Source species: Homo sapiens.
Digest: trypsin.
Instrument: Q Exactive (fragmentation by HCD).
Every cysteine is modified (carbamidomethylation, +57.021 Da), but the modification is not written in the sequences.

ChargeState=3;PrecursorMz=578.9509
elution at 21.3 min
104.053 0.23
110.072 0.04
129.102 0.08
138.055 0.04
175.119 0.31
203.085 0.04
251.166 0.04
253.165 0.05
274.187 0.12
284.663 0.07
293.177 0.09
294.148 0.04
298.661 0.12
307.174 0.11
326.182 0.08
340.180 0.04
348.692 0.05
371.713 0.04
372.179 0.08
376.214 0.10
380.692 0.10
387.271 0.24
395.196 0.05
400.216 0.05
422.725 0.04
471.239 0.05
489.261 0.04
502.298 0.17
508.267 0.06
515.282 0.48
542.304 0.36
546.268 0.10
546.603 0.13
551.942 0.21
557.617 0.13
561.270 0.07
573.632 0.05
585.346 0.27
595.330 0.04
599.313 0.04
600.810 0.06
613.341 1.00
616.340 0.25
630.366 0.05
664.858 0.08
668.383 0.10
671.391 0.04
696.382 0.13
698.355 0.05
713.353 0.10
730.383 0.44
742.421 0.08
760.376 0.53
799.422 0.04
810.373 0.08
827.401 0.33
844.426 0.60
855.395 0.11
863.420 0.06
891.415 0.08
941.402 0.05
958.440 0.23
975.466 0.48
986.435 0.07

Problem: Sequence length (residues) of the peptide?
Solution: Length: 15 residues.

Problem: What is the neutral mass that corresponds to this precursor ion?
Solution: Mass (neutral) 1733.831 Da, computed as (m/z − 1.00728) × 3.

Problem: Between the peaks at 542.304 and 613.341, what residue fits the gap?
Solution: The peaks are 71.037 apart, matching alanine (A) with residue mass 71.037.

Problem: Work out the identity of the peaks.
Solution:
m/z 175.12: y1 +R
m/z 274.19: y2 +V
m/z 387.27: y3 +L
m/z 502.30: y4 +D
m/z 616.34: y5 +N
m/z 730.38: y6 +N
m/z 844.43: y7 +N
m/z 975.47: y8 +M
m/z 542.30: b5
m/z 613.34: b6 +A
m/z 307.17: b6^2+
m/z 760.38: b7 +M[Oxidation]
m/z 380.69: b7^2+
m/z 891.42: b8 +M
m/z 599.31: y5-NH3
m/z 713.35: y6-NH3
m/z 827.40: y7-NH3
m/z 958.44: y8-NH3
m/z 253.17: b2-NH3
m/z 595.33: b6-H2O
m/z 298.66: b6-NH3^2+
m/z 696.38: b7-CH4SO
m/z 372.18: b7-NH3^2+
m/z 585.35: a6
m/z 863.42: a8
m/z 557.62: precursor-CH4SO^3+
m/z 104.05: imm M

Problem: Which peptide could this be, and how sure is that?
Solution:
1) LRASNAM[Oxidation]MNNNDLVR (99%)

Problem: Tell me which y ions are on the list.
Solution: y1, y2, y3, y4, y5, y6, y7 and y8.

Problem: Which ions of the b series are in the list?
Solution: b5, b6, b7 and b8.

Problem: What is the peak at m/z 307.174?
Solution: That's b6^2+ at m/z 307.174, in other words the first 6 residues (LRASNA), charge 2+.